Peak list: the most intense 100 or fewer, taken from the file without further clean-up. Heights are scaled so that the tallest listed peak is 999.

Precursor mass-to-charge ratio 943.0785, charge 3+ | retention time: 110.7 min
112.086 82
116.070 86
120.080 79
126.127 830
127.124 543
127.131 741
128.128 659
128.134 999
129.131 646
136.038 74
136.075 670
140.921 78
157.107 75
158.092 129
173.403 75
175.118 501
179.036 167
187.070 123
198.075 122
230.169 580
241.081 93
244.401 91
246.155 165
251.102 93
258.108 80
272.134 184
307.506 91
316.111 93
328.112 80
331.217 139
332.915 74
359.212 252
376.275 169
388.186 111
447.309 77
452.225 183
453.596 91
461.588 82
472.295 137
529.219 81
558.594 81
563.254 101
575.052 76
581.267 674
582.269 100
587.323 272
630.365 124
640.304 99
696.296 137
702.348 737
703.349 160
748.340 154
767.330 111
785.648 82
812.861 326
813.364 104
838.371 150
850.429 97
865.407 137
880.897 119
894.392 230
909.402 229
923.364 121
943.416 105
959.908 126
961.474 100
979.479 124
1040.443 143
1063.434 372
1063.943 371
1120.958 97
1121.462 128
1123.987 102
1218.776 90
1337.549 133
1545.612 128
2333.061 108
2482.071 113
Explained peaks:
mz,ion
112.086,R-NH3 immonium
126.127,reporter ion
127.124,reporter ion
127.131,reporter ion
128.128,reporter ion
128.134,reporter ion
129.131,reporter ion
136.075,Y immonium
157.107,y_1-H2O+
158.092,y_1-NH3+
175.118,y_1+
187.070,int AD
230.169,cleaved tag
258.108,int AAD
272.134,y_2-NH3+
316.111,int ADE
331.217,a_1+
359.212,b_1+
452.225,y_3+
472.295,b_2+
563.254,y_4-H2O+
581.267,y_4+
582.269,y_4+ M+1
587.323,b_3+
640.304,b_8++
696.296,y_5+
702.348,b_4+
703.349,b_4+ M+1
748.340,b_10++
767.330,y_6+
812.861,b_11++
813.364,b_11++ M+1
838.371,y_7+
865.407,b_5+
894.392,b_12++
909.402,y_8+
959.908,b_13++
1040.443,y_9+
1063.434,y_17++
1063.943,y_17++ M+1
1120.958,y_18++
1121.462,y_18++ M+1
1123.987,b_17++
Assignment: (tmt)-ELDDYREESEEYMAAADEYNR
Probability: 99%
Modified residues: a TMT 6/10/11-plex tag on the N-terminus
Formula: C116[13C]4H176N29[15N]O47S
Intensity explained: 78%
Bond coverage: 16 of 20
Protein: Occludin (OCLN, Q16625)
Organism: Homo sapiens

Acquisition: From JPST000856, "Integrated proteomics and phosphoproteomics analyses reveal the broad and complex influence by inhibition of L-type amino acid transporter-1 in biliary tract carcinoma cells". The sample originates from Homo sapiens. Conditions of this sample: strain: HuCCT1; material: biliary tract cancer cells; extract: whole proteome. The proteins were cleaved with trypsin. The instrument was Q Exactive.